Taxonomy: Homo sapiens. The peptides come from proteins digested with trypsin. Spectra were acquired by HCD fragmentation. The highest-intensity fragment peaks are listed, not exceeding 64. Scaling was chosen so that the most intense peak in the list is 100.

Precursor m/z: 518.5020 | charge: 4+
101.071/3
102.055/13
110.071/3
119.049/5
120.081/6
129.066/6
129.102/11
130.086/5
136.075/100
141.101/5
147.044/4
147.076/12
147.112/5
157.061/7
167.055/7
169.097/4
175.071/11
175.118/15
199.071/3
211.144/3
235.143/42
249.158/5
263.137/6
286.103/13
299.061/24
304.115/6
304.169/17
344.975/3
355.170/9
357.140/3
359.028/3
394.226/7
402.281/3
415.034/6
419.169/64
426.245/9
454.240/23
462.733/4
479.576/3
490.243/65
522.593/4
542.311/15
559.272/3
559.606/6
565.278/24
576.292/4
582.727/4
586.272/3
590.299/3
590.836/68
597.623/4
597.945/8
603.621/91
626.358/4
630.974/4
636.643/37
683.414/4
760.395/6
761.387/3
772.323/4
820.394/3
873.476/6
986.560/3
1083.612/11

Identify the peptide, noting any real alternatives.
YVDQERENISTEFRER
Estimated probability: 99%

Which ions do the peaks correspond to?
136.08 imm(Y), 603.62 y14+++, 235.14 a2, 636.64 y15+++, 565.28 y13+++, 304.17 y4++, 175.12 y1, 102.06 imm(E), 120.08 imm(F), 263.14 b2, 576.29 y9++, 462.73 y7++, 522.59 y12+++, 479.58 y11+++, 101.07 imm(Q), 820.39 y6-NH3, 590.30 y4-NH3

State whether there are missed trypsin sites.
It contains 2, located after R6 and R14.

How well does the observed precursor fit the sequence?
Calculated m/z 518.5014 implies an error of +1.1 ppm.